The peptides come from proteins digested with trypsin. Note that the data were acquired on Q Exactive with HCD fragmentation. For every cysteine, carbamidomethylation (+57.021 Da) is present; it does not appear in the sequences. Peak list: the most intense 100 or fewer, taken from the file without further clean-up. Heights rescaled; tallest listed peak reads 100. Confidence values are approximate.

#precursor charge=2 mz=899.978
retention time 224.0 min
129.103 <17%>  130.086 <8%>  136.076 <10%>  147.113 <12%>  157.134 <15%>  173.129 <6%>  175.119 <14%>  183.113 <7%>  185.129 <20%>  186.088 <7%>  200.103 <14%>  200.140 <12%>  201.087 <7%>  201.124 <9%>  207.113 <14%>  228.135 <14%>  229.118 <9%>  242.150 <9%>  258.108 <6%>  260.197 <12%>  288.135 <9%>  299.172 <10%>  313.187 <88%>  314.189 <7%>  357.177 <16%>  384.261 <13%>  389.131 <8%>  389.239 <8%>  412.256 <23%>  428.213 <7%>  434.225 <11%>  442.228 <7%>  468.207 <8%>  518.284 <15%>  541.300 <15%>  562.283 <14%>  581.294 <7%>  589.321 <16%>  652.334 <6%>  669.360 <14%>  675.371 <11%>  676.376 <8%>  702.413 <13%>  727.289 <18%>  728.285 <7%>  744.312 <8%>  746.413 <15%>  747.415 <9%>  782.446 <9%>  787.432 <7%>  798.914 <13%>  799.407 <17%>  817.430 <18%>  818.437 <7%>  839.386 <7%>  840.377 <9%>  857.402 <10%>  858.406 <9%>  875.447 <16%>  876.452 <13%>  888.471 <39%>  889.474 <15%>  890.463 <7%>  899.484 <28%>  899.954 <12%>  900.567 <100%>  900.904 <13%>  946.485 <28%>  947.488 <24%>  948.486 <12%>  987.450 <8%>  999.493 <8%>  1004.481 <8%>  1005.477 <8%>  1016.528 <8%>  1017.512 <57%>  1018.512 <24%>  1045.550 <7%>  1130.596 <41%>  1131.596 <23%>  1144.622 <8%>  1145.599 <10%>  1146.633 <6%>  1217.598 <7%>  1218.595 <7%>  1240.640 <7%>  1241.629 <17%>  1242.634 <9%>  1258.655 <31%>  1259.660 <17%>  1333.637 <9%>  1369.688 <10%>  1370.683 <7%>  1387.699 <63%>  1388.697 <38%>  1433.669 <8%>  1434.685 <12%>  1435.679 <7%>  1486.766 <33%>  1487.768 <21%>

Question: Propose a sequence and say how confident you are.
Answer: LAQVEQLEADLAEQ[+0.9840]LK (confidence 0.99)

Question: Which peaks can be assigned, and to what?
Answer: y1 +K = 147.113; y2 +L = 260.197; y3 +Q[+0.9840] = 389.239; y4 +E = 518.284; y5 +A = 589.321; y7 +DL = 817.430; y8 +A = 888.471; y9 +E = 1017.512; y10 +L = 1130.596; y11 +Q = 1258.655; y12 +E = 1387.699; y13 +V = 1486.766; b2 +LA = 185.129; b3 +Q = 313.187; b4 +V = 412.256; b5 +E = 541.300; b6 +Q = 669.360; b7 +L = 782.446; y1-H2O = 129.103; y1-NH3 = 130.086; y9-H2O = 999.493; y11-H2O = 1240.640; y11-NH3 = 1241.629; y12-H2O = 1369.688; y14-H2O++ = 798.914; b6-NH3 = 652.334; a2 = 157.134; a4 = 384.261; AQ internal = 200.103; QV-CO internal = 200.140; EA internal = 201.087; VE-CO internal = 201.124; QV internal = 228.135; VE internal = 229.118; QL internal = 242.150; EQ internal = 258.108; AQV internal = 299.172; QVE internal = 357.177; AQVE internal = 428.213; QLEA internal = 442.228; b3 13C = 314.189; y7 13C = 818.437; y8 13C = 889.474; y9 13C = 1018.512; y10 13C = 1131.596; y11-NH3 13C = 1242.634; y11 13C = 1259.660; y12-H2O 13C = 1370.683; y12 13C = 1388.697; y13 13C = 1487.768

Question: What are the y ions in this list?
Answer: y1, y2, y3, y4, y5, y7, y8, y9, y10, y11, y12 and y13.